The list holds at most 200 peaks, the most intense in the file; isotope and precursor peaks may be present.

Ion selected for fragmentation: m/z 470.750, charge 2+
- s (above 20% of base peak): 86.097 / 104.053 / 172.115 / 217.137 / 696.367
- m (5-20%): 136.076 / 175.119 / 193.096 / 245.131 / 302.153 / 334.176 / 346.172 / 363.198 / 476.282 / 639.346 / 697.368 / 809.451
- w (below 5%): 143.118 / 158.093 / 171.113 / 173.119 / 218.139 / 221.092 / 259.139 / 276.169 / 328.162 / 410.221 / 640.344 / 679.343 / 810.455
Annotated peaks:
  175.119 y1 +R
  276.169 y2 +T
  363.198 y3 +S
  476.282 y4 +L
  639.346 y5 +Y
  696.367 y6 +G
  809.451 y7 +L
  245.131 b2 +ML
  302.153 b3 +G
  158.093 y1-NH3
  259.139 y2-NH3
  346.172 y3-NH3
  679.343 y6-NH3
  217.137 a2
  143.118 internal-LG-CO
  171.113 internal-LG
  193.096 internal-GY-CO
  221.092 internal-GY
  334.176 internal-LGY
  86.097 L/I immonium
  104.053 M immonium
  136.076 Y immonium
  218.139 a2+i
  640.344 y5+i
  697.368 y6+i
  810.455 y7+i
Candidates, best first:
- MLGYLSTR: high
Calculated mass: 939.4848 Da; Matched intensity: 90%; Bonds covered: 7 of 7; Protein: NTR domain-containing protein (DPMN_172131, A0A9D4E2J1); Precursor neutral mass: 939.485 Da; Order not shown by the fragments: none

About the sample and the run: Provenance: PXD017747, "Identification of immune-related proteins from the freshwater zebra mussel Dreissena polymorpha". Species: Dreissena polymorpha. Digestion protease: trypsin. Measurements were performed with Q Exactive HF as the instrument.